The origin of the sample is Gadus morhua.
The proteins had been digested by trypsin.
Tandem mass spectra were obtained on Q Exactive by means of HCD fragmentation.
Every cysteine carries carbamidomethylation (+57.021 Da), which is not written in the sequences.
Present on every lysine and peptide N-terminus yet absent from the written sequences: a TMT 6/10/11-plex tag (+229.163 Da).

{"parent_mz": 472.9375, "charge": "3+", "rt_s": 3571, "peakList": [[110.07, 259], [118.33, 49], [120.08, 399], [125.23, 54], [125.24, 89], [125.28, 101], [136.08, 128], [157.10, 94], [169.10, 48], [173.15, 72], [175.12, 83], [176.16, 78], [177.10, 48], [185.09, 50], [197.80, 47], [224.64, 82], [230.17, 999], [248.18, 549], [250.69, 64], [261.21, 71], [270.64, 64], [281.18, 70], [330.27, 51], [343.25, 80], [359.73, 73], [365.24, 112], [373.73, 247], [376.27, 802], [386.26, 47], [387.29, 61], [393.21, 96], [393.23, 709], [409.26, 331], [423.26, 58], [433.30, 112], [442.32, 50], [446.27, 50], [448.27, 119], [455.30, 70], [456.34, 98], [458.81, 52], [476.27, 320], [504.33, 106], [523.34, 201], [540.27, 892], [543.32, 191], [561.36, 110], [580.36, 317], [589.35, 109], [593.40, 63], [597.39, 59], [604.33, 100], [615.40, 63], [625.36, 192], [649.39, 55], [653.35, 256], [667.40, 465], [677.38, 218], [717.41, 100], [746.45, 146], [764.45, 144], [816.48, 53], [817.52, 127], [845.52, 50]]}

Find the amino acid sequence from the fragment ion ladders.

Precursor: m/z 472.9375; charge: 3+; neutral mass: 1415.791 Da.

y series, C-terminal residue first, counted from water plus a proton (19.018):
y1 376.27: +357.25 = K(+229.16)
y2 523.34: +147.07 = F
y3 580.36: +57.02 = G
y4 667.40: +87.04 = S
y5 764.45: +97.05 = P
Subtract the last y ion from the whole peptide (MH+): 652.35 = residues not identified by this step

Beginning at a proton (1.007), read the b ions from the N-terminus:
b1 393.23: +392.22 = Y with the terminal +229.16
b2 540.27: +147.04 = M(+15.99)
b3 653.35: +113.08 = L/I

Matched peptide: YM[Oxidation]LPSGFK. Calculated mass: 1415.789 Da. Telling L from I takes more than these masses.

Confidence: 99%
Marked peaks:
120.08 immonium F
136.08 immonium Y
157.10 int. PS-CO
185.09 int. PS
230.17 whole tag
365.24 a1
376.27 y1
393.23 b1
476.27 b2-CH4SO
523.34 y2
540.27 b2
580.36 y3
589.35 b3-CH4SO
625.36 a3
649.39 y4-H2O
653.35 b3
667.40 y4
764.45 y5